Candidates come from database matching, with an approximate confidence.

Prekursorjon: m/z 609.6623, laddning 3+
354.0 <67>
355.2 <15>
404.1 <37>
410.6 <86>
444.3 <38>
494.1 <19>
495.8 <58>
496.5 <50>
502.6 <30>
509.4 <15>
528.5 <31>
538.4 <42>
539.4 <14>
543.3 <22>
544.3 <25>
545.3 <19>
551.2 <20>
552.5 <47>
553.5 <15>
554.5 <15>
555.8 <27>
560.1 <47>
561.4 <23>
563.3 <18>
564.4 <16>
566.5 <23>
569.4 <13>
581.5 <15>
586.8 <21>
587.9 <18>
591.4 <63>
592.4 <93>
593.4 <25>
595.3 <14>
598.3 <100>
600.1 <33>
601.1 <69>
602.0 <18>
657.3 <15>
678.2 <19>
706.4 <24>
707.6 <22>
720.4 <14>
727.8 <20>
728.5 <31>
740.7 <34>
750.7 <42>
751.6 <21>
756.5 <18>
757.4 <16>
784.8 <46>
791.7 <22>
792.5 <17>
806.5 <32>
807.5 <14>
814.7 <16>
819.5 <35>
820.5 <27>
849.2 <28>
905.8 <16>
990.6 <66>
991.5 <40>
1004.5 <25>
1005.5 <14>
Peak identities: 509.4 y4, 806.5 y7, 990.6 y9, 495.8 y9++, 552.5 y10++, 727.8 y13++, 784.8 y14++, 560.1 b10++, 569.4 b5-H2O, 706.4 b6-H2O, 807.5 y7 isotope, 991.5 y9 isotope
Rank 1: QMITIHLPSPVTAQKY - 0.90
Precursor mass error: -6.0 ppm; Matched intensity: 21%; Bonds covered: 7 of 15; Protein match: Elongation factor 2 (EEF2, P13639); Location: 352-367; Protein's organism: Homo sapiens; Residues the ladder does not order: Q1-M2, T4-H6, P8-S9, V11-T12, A13-Y16

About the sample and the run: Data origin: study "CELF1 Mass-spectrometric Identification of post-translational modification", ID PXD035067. Sample origin: Homo sapiens. Protease: chymotrypsin. Fragmentation by CID; spectra measured on Orbitrap Fusion Lumos. Fragment m/z values are accurate only to about 0.5.